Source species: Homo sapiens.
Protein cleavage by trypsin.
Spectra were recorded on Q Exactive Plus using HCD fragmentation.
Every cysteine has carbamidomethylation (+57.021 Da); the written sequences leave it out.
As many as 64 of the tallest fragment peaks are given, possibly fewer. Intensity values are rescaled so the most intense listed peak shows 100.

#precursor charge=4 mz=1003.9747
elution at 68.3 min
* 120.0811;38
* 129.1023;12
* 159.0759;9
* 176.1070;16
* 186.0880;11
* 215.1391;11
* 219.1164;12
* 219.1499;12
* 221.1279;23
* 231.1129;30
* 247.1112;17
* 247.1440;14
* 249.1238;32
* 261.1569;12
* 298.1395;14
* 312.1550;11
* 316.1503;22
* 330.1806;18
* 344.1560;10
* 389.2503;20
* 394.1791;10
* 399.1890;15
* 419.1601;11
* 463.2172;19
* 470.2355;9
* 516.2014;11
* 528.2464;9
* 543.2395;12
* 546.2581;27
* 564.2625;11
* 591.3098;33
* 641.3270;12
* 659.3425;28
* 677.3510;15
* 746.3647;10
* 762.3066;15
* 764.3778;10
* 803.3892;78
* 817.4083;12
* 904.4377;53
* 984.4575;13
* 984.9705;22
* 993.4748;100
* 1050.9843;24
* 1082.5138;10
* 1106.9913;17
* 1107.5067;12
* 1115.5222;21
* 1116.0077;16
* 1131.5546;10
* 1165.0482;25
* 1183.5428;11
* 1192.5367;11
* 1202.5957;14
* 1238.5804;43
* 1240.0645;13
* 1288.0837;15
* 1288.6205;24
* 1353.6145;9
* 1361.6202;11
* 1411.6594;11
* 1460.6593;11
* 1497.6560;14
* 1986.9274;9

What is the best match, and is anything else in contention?
FTVDTISAGQGDVM(ox)VFVEDPEGNKEEAQVTPDSDKNK
How sure: confident

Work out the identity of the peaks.
120.0811 [F immonium], 129.1023 [y1-H2O], 159.0759 [internal-SA], 186.0880 [internal-GQ], 215.1391 [internal-TI], 219.1164 [internal-VM(ox)-CO], 219.1499 [internal-VF-CO], 221.1279 [a2], 231.1129 [b2-H2O], 247.1112 [internal-VM(ox)], 247.1440 [internal-VF], 249.1238 [b2], 261.1569 [y2], 298.1395 [internal-TVD-H2O], 316.1503 [internal-TVD], 330.1806 [b3-H2O], 344.1560 [internal-SAGQ], 389.2503 [y3], 394.1791 [internal-M(ox)VF], 419.1601 [internal-GDVM(ox)], 463.2172 [b4], 543.2395 [internal-PDSDK], 546.2581 [b5-H2O], 564.2625 [b5], 591.3098 [y5], 659.3425 [b6-H2O], 677.3510 [b6], 746.3647 [b7-H2O], 764.3778 [b7], 803.3892 [y7], 817.4083 [b8-H2O], 904.4377 [y8], 984.4575 [y18-H2O²⁺], 984.9705 [y18-NH3²⁺], 993.4748 [y18²⁺], 1050.9843 [y19²⁺], 1106.9913 [y20-NH3²⁺], 1115.5222 [y20²⁺], 1131.5546 [y10], 1165.0482 [y21²⁺], 1192.5367 [b12], 1202.5957 [y11], 1238.5804 [y22²⁺], 1361.6202 [y24²⁺], 1460.6593 [y13]

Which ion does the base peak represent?
m/z 993.4748 = y18²⁺; the last 18 residues (PEGNKEEAQVTPDSDKNK), charge 2+.

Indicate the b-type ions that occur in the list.
b2, b4, b5, b6, b7 and b12.

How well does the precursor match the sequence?
Calc. m/z 1003.9706, error +4.1 ppm.